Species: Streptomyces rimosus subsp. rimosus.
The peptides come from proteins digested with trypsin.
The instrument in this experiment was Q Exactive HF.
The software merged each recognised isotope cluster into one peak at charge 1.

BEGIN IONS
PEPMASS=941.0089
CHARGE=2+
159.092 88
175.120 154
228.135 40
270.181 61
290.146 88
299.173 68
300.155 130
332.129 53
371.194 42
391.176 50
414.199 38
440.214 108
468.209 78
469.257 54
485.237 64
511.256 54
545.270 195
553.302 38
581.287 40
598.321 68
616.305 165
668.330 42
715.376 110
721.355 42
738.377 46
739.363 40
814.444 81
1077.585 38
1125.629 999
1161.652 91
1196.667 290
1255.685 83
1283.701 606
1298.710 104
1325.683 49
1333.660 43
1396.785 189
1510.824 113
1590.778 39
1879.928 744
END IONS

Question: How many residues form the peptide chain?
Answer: The peptide has 19 residues.

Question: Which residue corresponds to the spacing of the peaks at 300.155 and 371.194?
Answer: The difference is 71.039, which corresponds to alanine (A), residue mass 71.037.

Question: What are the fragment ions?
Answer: y_1 (175.120), y_2 (290.146), y_5 (545.270), y_6 (616.305), y_7 (715.376), y_8 (814.444), y_11 (1125.629), y_12 (1196.667), y_13 (1283.701), y_14 (1396.785), y_15 (1510.824), b_3 (300.155), b_4 (371.194), b_5 (485.237), b_6 (598.321), b_5-NH3 (468.209), b_7-NH3 (668.330), b_8-H2O (738.377), b_8-NH3 (739.363), internal NL (228.135), internal VVA (270.181), internal LAN (299.173), internal DLAN (414.199)

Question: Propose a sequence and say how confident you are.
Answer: ADLANLSAPTLVVAPTGDR - secure, 99%

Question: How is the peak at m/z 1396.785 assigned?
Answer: The peak at m/z 1396.785 comes from y_14, that is, the last 14 residues (LSAPTLVVAPTGDR), charge 1+.

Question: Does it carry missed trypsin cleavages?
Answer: Count: 0.

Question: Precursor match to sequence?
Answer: Theoretical m/z = 941.0074, thus error = +1.5 ppm.

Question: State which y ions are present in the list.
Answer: y1, y2, y5, y6, y7, y8, y11, y12, y13, y14 and y15.